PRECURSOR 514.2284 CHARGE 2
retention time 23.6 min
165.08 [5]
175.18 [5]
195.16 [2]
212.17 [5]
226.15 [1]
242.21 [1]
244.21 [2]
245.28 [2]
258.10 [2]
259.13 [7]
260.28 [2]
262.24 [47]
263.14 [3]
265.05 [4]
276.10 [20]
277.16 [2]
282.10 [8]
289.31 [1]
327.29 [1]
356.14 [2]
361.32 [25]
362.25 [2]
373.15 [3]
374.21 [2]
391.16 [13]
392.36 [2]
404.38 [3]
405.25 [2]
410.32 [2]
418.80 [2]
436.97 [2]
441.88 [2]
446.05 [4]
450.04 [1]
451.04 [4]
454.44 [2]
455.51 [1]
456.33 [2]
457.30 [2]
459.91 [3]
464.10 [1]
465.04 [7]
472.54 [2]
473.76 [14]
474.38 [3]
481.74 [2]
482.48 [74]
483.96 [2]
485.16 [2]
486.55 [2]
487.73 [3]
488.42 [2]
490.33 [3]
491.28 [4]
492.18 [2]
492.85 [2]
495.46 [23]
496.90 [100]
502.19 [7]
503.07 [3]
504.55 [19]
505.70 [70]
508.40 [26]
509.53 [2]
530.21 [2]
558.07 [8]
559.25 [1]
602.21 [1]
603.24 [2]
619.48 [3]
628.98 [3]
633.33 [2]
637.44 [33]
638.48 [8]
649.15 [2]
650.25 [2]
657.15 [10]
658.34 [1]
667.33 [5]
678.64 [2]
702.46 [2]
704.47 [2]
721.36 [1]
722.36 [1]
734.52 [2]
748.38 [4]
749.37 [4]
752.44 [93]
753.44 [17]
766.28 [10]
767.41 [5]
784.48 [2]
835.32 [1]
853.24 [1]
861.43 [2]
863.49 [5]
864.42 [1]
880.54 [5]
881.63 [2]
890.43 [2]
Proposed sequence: M[+15.9949]QDEFVSR
ID confidence: 99%
Theoretical neutral mass: 1026.4440 Da
Share of listed intensity explained: 52%
Measured neutral mass: 1026.442 Da
Peak labels: y1 = 175.18; y2 = 262.24; y3 = 361.32; y4 = 508.40; y5 = 637.44; y6 = 752.44; y7 = 880.54; b2 = 276.10; b3 = 391.16; b5 = 667.33; b6 = 766.28; y2-H2O = 244.21; y4-H2O = 490.33; y5-H2O = 619.48; y7-NH3 = 863.49; b2-H2O = 258.10; b2-NH3 = 259.13; b3-H2O = 373.15; b4-H2O = 502.19; b5-NH3 = 650.25; b6-H2O = 748.38; b6-NH3 = 749.37; p-H2O++ = 505.70; y3 iso1 = 362.25; y4 iso1 = 509.53; y5 iso1 = 638.48; y6 iso1 = 753.44; b6 iso1 = 767.41; y7-NH3 iso1 = 864.42; y7 iso1 = 881.63

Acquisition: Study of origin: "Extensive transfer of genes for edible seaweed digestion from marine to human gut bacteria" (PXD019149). Species: Bacteroides thetaiotaomicron. Cells harvested in mid-exponential phase; soluble proteome by sonication, then SDS-PAGE with 10 gel slices and trypsin digestion; nano-UPLC C18 reversed-phase on LTQ-Orbitrap. Experimental condition: strain: 3731. Peptides were produced with trypsin as the protease. How were the spectra acquired? On LTQ Orbitrap Classic, using CID. Low-resolution MS/MS; allow 0.5 m/z on fragment masses.